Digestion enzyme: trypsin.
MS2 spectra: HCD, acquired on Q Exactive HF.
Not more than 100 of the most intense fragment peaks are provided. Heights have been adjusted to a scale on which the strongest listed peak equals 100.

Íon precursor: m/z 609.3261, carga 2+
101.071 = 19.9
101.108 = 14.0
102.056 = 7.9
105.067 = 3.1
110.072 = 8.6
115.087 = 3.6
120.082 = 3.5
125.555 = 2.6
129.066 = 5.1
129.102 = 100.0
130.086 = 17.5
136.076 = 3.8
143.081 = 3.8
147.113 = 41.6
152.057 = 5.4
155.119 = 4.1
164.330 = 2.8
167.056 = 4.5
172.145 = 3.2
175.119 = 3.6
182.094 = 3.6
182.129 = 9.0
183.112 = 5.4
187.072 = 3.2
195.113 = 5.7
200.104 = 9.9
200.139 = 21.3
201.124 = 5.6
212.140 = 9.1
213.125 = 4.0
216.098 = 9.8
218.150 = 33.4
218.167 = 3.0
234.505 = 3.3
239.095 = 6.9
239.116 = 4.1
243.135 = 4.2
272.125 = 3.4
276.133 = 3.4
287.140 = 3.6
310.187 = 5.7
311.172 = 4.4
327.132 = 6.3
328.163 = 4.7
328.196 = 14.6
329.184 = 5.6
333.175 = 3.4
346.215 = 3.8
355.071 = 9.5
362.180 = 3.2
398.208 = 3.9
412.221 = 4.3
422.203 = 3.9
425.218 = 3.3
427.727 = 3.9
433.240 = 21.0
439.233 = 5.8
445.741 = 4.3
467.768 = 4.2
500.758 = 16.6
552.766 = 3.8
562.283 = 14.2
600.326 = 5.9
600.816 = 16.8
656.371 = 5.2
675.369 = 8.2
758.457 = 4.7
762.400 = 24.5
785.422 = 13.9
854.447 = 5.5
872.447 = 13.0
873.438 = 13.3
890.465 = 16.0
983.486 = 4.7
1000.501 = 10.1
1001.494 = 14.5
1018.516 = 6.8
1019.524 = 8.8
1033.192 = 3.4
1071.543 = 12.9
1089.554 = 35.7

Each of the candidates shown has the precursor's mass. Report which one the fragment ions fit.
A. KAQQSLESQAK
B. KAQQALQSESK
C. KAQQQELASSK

Candidate A: KAQQSLESQAK. b and y ions matched to peaks: 17 for A, 9 for B and 9 for C.

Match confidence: confident, 99%
Explained peaks: y1-H2O (129.102); y1 (147.113); y10 (1089.554); y2 (218.150); y7 (762.400); b2 (200.139); y4 (433.240); imm. Q (101.071); y1-NH3 (130.086); prec-NH3++ (600.816); b9++ (500.758); y8 (890.465); b3 (328.196); y9-NH3 (1001.494); y5 (562.283); a1 (101.108); b7 (785.422); y8-NH3 (873.438); b8 (872.447); b10 (1071.543); b9 (1000.501); internal AQ (200.104); internal QS (216.098); b2-H2O (182.129); y6 (675.369); imm. E (102.056); y9 (1018.516); prec-H2O++ (600.326); b4-NH3 (439.233); b3-H2O (310.187); y2-NH3 (201.124); y3-NH3 (329.184); b2-NH3 (183.112); b6 (656.371); b9-NH3 (983.486); internal AQQ (328.163); b3-NH3 (311.172); internal LE (243.135); a2 (172.145)